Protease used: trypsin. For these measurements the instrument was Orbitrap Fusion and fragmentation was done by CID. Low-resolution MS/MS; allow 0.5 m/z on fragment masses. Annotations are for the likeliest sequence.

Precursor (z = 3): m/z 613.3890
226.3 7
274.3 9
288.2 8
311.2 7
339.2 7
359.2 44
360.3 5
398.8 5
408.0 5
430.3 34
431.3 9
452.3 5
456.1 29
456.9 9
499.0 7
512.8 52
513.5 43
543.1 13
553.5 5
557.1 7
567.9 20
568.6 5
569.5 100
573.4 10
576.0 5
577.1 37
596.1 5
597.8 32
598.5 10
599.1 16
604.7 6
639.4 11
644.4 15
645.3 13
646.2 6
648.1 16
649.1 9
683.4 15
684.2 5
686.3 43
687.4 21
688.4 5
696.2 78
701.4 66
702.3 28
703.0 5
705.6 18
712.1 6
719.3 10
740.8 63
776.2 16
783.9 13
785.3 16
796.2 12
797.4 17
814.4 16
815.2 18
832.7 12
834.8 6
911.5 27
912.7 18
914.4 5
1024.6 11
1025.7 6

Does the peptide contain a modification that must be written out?
Yes, this peptide has a TMT 6/10/11-plex tag on the N-terminus.

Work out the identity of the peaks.
288.2 → y2
359.2 → y3
430.3 → y4
644.4 → y6
701.4 → y7
814.4 → y8
408.0 → y8(2+)
577.1 → y12(2+)
573.4 → b3
686.3 → b4
911.5 → b7
1024.6 → b8
512.8 → b8(2+)
569.5 → b9(2+)
597.8 → b10(2+)
740.8 → b13(2+)
776.2 → b14(2+)
832.7 → b15(2+)
683.4 → y7-H2O
797.4 → y8-NH3
398.8 → y8-H2O(2+)
567.9 → y12-H2O(2+)
639.4 → b11-H2O(2+)
360.3 → y3 13C
431.3 → y4 13C
684.2 → y7-H2O 13C
687.4 → b4 13C
702.3 → y7 13C
1025.7 → b8 13C

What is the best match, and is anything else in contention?
1. [TMT6plex]-VMIIPGAIIGTIAALR - 0.99

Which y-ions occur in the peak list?
y2, y3, y4, y6, y7, y8 and y12.

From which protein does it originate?
NAD(P) transhydrogenase, mitochondrial (PAPYR_8461, B0F474), residues 87 to 102.

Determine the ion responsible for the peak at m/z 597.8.
Ion: b10(2+). m/z: 597.8. Corresponds to the first 10 residues (VMIIPGAIIG), charge 2+.

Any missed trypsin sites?
It has none.